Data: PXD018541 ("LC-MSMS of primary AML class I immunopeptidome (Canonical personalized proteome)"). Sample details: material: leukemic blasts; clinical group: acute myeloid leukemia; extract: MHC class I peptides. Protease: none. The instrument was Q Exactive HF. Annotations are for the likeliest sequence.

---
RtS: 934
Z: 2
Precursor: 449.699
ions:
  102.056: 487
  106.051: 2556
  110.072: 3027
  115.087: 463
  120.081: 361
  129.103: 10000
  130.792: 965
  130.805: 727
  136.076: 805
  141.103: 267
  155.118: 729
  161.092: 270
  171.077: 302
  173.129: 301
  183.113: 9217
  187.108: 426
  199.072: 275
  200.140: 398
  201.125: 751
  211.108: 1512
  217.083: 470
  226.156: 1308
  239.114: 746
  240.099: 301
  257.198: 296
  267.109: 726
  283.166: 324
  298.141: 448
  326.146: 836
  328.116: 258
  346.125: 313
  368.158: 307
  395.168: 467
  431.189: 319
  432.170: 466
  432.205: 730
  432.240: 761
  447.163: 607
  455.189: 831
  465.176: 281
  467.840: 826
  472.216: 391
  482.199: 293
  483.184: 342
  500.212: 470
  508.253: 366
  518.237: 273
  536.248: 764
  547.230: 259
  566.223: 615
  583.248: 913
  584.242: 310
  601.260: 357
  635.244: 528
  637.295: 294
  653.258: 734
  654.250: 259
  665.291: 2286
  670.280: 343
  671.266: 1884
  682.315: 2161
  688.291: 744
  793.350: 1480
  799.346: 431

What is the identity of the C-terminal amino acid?
That is serine (S).

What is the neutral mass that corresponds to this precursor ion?
897.383 Da, found by subtracting 1.00728 from the m/z and multiplying the difference by 2.

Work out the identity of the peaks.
[(106.051, "y1"), (500.212, "y4"), (601.260, "y5"), (688.291, "y6"), (211.108, "b2"), (298.141, "b3"), (536.248, "b5"), (665.291, "b6"), (793.350, "b7"), (217.083, "y2-NH3"), (346.125, "y3-NH3"), (482.199, "y4-H2O"), (483.184, "y4-NH3"), (583.248, "y5-H2O"), (670.280, "y6-H2O"), (671.266, "y6-NH3"), (518.237, "b5-H2O"), (183.113, "a2"), (508.253, "a5"), (637.295, "a6"), (187.108, "internal VS"), (239.114, "internal TH"), (267.109, "internal HE"), (326.146, "internal STH"), (368.158, "internal THE"), (395.168, "internal HEQ"), (455.189, "internal STHE"), (102.056, "imm E"), (110.072, "imm H")]

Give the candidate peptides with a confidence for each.
[Gln->pyro-Glu]-QVSTHEQS
Confidence in the match: very strong, 99%
Other candidates: n/a

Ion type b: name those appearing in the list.
b2, b3, b5, b6 and b7.

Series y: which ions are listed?
y1, y4, y5 and y6.

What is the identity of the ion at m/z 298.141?
Assignment for m/z 298.141: b3, i.e. the first 3 residues (QVS), charge 1+.